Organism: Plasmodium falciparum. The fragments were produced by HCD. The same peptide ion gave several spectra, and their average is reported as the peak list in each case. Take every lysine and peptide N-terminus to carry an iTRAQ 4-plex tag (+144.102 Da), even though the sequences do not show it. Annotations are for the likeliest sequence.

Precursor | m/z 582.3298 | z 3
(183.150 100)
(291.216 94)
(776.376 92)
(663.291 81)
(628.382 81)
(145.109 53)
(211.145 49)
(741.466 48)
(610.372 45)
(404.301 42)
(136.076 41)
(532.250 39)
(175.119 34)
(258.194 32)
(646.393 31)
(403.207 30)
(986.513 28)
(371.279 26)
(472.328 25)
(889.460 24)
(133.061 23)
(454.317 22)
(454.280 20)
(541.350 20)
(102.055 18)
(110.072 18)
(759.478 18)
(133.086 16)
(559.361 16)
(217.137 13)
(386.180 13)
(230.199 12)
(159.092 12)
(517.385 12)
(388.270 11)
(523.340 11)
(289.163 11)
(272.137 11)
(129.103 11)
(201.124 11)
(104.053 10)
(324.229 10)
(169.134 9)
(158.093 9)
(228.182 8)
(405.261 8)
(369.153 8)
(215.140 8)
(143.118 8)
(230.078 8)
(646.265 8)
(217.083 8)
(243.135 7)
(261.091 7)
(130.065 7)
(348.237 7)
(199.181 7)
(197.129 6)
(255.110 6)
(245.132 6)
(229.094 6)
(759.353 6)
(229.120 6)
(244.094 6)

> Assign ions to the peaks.
immonium E at 102.055, immonium M at 104.053, cleaved tag at 145.109, y1-NH3 at 158.093, y1 at 175.119, int LP-CO at 183.150, int LT-H2O at 197.129, int SL at 201.124, int LP at 211.145, int LT at 215.140, int IM-CO at 217.137, int NN at 229.094, a1 at 230.199, int EN at 244.094, int IM at 245.132, b1 at 258.194, int ME at 261.091, y2-NH3 at 272.137, y2 at 289.163, int LPI at 324.229, b2 at 371.279, y3-NH3 at 386.180, y3 at 403.207, b3-H2O at 454.317, b3 at 472.328, y4 at 532.250, b4-H2O at 541.350, b4 at 559.361, b5-H2O at 628.382, y5-NH3 at 646.265, b5 at 646.393, y5 at 663.291, b6-H2O at 741.466, y6-NH3 at 759.353, b6 at 759.478, y6 at 776.376, y7 at 889.460, y8 at 986.513

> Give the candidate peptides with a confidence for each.
ILTSSLPIIMENNR
Confidence: 99%

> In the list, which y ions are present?
y1, y2, y3, y4, y5, y6, y7 and y8.